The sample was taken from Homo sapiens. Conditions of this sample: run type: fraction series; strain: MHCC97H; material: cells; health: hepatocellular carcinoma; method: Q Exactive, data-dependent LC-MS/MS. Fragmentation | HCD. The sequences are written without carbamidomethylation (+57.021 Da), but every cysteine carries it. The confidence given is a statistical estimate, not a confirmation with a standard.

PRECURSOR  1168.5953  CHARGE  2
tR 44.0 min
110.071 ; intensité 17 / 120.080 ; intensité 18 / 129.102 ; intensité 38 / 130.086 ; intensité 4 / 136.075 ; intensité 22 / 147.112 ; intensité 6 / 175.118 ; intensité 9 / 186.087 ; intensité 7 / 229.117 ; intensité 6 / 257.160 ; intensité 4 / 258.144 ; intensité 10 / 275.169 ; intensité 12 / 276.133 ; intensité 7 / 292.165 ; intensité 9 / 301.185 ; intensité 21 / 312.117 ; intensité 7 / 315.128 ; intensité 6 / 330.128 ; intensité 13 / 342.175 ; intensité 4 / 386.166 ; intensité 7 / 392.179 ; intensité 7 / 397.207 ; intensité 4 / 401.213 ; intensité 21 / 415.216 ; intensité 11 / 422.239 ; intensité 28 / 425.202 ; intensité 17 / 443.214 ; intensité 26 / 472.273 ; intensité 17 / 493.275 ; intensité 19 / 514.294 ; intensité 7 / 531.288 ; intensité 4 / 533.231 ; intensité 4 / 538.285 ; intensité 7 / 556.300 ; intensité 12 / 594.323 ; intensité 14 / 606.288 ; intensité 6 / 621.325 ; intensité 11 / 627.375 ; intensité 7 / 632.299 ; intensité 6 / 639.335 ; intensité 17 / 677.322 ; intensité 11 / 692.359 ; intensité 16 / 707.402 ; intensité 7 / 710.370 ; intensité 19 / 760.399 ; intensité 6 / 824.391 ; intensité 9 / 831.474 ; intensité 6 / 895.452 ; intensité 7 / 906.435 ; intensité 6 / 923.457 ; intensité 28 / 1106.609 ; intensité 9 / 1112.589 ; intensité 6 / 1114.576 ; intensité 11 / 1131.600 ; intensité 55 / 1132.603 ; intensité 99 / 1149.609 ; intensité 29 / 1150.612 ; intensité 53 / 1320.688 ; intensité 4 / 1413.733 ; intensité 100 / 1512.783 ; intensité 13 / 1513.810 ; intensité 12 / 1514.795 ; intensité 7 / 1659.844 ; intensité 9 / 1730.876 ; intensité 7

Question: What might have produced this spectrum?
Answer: YKGQEAFVPGFNIEELLPER, probability 99%

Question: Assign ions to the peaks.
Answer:
y1 +R	175.118
y3 +PE	401.213
y4 +L	514.294
y5 +L	627.375
y9	1112.589
y12 +PGF	1413.733
y13 +V	1512.783
b2 +YK	292.165
b5 +GQE	606.288
b6 +A	677.322
b7 +F	824.391
b8 +V	923.457
y10-H2O++	621.325
b8-NH3	906.435
internal GQE	315.128
internal GQEA	386.166
imm. F	120.080
imm. Y	136.075

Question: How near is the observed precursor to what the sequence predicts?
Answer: Calculated m/z 1168.5997 implies an error of -3.8 ppm.

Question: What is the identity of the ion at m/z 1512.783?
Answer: The ion y13 gives the peak at m/z 1512.783; it corresponds to the last 13 residues (VPGFNIEELLPER), charge 1+.